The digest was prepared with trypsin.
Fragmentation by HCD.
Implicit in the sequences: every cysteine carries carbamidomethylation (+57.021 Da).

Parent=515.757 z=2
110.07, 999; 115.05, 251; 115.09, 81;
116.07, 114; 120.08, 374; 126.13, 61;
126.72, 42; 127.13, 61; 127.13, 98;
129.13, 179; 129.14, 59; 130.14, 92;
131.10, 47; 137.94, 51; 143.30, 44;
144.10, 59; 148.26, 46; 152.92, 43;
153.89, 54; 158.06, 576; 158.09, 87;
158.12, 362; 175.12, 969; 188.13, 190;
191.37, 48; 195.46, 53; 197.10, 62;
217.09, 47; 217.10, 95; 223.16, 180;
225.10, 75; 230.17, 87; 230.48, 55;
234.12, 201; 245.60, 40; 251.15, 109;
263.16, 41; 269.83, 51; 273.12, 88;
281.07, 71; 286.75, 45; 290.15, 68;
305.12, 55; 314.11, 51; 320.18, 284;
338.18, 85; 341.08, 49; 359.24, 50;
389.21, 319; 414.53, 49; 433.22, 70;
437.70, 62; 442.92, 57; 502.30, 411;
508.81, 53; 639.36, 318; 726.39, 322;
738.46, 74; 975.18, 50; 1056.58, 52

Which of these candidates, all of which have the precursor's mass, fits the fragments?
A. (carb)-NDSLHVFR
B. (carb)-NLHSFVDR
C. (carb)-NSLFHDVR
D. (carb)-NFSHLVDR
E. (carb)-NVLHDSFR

D

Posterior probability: 99%
Fragment annotation: y1 175.12, y2 290.15, y3 389.21, y4 502.30, y5 639.36, y5²⁺ 320.18, y6 726.39, b1 158.06, b2 305.12, y1-NH3 158.09, y2-NH3 273.12, internal SH-CO 197.10, internal HL-CO 223.16, internal SH 225.10, internal HL 251.15, internal SHL 338.18, immonium H 110.07, immonium F 120.08